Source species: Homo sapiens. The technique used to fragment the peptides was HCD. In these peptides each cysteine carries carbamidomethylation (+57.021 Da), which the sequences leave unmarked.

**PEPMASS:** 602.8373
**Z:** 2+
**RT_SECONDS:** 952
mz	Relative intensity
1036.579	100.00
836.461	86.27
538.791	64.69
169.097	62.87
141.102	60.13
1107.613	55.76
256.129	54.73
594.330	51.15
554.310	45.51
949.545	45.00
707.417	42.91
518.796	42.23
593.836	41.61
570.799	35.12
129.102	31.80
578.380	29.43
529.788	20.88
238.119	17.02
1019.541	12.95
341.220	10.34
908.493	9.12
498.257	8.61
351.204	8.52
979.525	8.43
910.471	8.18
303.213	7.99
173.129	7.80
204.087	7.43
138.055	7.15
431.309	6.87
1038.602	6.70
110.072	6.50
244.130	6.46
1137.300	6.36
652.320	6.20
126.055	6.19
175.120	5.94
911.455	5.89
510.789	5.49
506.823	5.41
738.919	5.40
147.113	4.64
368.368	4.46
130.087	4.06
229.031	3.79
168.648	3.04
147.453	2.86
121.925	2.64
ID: PASLEEFKRK
How sure: 0.99
PTMs: none
Molecular formula: C54H89N15O16
Calculated monoisotopic mass: 1203.6612 Da
Mass error: -0.9 ppm
Source protein: Plasmalemma vesicle-associated protein (PLVAP, Q9BX97)
Position in protein: 415-424
Protein's organism: Homo sapiens
Residues the ladder does not order: none
Peak annotations:
y1 147.113
y2 303.213
y3 431.309
y4 578.380
y5 707.417
y6 836.461
y7 949.545
y8 1036.579
y8^2+ 518.796
y9 1107.613
y9^2+ 554.310
b2 169.097
b3 256.129
b5 498.257
b9^2+ 529.788
y1-H2O 129.102
y1-NH3 130.087
y8-NH3 1019.541
b3-H2O 238.119
b4-H2O 351.204
a2 141.102
parent-H2O^2+ 593.836
parent-NH3^2+ 594.330